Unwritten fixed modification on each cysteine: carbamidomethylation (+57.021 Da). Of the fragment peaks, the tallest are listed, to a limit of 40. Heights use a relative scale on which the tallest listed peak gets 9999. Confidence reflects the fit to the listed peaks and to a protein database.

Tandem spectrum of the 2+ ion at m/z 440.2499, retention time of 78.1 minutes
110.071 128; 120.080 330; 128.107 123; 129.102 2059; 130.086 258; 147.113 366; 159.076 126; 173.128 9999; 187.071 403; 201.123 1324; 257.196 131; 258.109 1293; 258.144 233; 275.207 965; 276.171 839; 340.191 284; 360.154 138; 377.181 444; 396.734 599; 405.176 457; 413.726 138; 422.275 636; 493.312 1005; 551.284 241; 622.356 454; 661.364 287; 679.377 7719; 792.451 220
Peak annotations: 173.128 a2; 679.377 y6; 129.102 y1-H2O; 201.123 b2; 258.109 internal GEA; 493.312 y4; 275.207 y2; 276.171 internal FK; 422.275 y3; 396.734 y7²⁺; 405.176 internal GEAF; 622.356 y5; 187.071 internal GE; 147.113 y1; 120.080 F immonium; 661.364 y6-H2O; 340.191 y6²⁺; 130.086 y1-NH3; 258.144 b3; 257.196 y2-H2O; 159.076 internal GE-CO
Best match: SLGEAFKK
ID confidence: confident, 99%
Other candidates: -
PTMs: none
Calculated monoisotopic mass: 878.4862 Da
Error: -1.0 ppm
Matched intensity: 95%
Cleavages seen: 7 of 7
From protein: Cytochrome b-c1 complex subunit 1, mitochondrial (COR1, P07256)
Organism: Saccharomyces cerevisiae
Measured neutral mass: 878.485 Da

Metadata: Sample source (organism): Saccharomyces cerevisiae. Conditions of this sample: material: mitochondria. Digest: trypsin. The mass spectrometer was Orbitrap Exploris 480.